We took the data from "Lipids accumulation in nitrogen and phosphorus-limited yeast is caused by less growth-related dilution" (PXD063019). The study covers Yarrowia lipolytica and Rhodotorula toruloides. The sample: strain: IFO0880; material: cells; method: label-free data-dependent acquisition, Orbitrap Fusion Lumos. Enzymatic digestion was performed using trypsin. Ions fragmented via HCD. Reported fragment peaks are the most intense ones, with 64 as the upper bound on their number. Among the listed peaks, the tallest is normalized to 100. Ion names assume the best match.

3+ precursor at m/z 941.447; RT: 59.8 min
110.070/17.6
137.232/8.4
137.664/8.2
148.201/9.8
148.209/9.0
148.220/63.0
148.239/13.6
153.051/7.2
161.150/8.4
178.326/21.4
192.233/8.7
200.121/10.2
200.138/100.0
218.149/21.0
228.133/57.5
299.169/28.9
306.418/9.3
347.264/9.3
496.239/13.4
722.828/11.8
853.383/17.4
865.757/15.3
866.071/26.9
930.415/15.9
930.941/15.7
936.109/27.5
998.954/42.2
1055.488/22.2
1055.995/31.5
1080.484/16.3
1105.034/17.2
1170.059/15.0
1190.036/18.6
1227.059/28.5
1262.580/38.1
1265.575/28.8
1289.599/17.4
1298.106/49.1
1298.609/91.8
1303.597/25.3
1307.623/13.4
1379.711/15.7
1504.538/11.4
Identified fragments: {"218.149": "y2", "496.239": "y4", "853.383": "y8", "1265.575": "y12", "930.415": "y18++", "998.954": "y19++", "1055.488": "y20++", "1105.034": "y21++", "1227.059": "y23++", "1262.580": "y24++", "1298.106": "y25++", "228.133": "b2", "299.169": "b3", "1307.623": "b13", "722.828": "b14++", "1289.599": "b13-H2O", "200.138": "a2", "110.070": "imm H", "1055.995": "y20++ isotope", "1298.609": "y25++ isotope"}
What it could be:
  NIAADEVIHDSAAHLNGLQGQGDYDAK: fairly confident, 90%
Modified residues: none; Elemental formula: C119H184N36O44; Share of listed intensity explained: 64%; Measured neutral mass: 2821.319 Da; Order taken from the database: N1-I2, D5-E6, D10-A13, N16-Q19, G20-D23, Y24-D25, A26-K27